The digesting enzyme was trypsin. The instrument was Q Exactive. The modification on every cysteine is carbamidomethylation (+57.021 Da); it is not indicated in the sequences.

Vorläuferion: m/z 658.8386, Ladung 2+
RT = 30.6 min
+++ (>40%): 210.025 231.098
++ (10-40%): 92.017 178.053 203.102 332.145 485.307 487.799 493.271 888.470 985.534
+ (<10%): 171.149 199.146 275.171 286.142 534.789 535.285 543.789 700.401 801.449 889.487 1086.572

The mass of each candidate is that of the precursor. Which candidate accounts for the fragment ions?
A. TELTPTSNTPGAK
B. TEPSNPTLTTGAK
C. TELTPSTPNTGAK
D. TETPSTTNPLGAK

D.

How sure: 99%
Fragment matches: 275.171 is y(3) +GAK | 485.307 is y(5) +PL | 700.401 is y(7) +TN | 801.449 is y(8) +T | 888.470 is y(9) +S | 985.534 is y(10) +P | 493.271 is y(10) 2+ | 1086.572 is y(11) +T | 543.789 is y(11) 2+ | 231.098 is b(2) +TE | 332.145 is b(3) +T | 534.789 is y(11)-H2O 2+ | 535.285 is y(11)-NH3 2+ | 203.102 is a(2) | 286.142 is internal TPS